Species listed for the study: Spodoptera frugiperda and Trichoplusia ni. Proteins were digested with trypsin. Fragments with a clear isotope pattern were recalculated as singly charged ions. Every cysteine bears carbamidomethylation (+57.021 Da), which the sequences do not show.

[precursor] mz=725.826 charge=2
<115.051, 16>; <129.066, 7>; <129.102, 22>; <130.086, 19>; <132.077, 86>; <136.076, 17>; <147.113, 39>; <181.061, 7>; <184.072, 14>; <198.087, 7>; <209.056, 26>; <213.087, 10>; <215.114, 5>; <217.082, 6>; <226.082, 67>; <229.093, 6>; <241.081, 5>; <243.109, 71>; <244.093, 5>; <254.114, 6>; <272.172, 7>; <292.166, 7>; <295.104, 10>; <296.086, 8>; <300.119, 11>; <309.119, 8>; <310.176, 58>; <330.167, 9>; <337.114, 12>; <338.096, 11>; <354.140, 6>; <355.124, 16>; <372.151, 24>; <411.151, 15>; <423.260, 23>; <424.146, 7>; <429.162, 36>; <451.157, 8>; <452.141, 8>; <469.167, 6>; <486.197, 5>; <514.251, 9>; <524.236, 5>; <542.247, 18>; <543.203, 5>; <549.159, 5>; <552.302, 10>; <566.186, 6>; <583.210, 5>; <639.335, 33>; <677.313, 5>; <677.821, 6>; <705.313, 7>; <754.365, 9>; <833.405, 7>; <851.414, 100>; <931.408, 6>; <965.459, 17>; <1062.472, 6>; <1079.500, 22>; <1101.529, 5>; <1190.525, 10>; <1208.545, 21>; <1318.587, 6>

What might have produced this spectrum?
NQENNPDSEIYK
Reliability: secure
Also possible: none close

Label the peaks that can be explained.
147.113 is y1, 310.176 is y2, 423.260 is y3, 552.302 is y4, 639.335 is y5, 754.365 is y6, 851.414 is y7, 965.459 is y8, 1079.500 is y9, 1208.545 is y10, 243.109 is b2, 372.151 is b3, 486.197 is b4, 129.102 is y1-H2O, 130.086 is y1-NH3, 292.166 is y2-H2O, 833.405 is y7-H2O, 1062.472 is y9-NH3, 1190.525 is y10-H2O, 1318.587 is y11-H2O, 226.082 is b2-NH3, 354.140 is b3-H2O, 355.124 is b3-NH3, 469.167 is b4-NH3, 583.210 is b5-NH3, 215.114 is a2, 213.087 is int. PD, 217.082 is int. SE, 229.093 is int. NN, 244.093 is int. EN, 300.119 is int. PDS, 330.167 is int. SEI, 429.162 is int. PDSE, 542.247 is int. PDSEI, 705.313 is int. PDSEIY, 136.076 is imm Y

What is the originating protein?
Cyclin-H (LOC118277920, A0A2H1WI10, Spodoptera frugiperda), residues 278 to 289; the same sequence is also encoded elsewhere (other genes: 1).

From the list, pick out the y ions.
y1, y2, y3, y4, y5, y6, y7, y8, y9 and y10.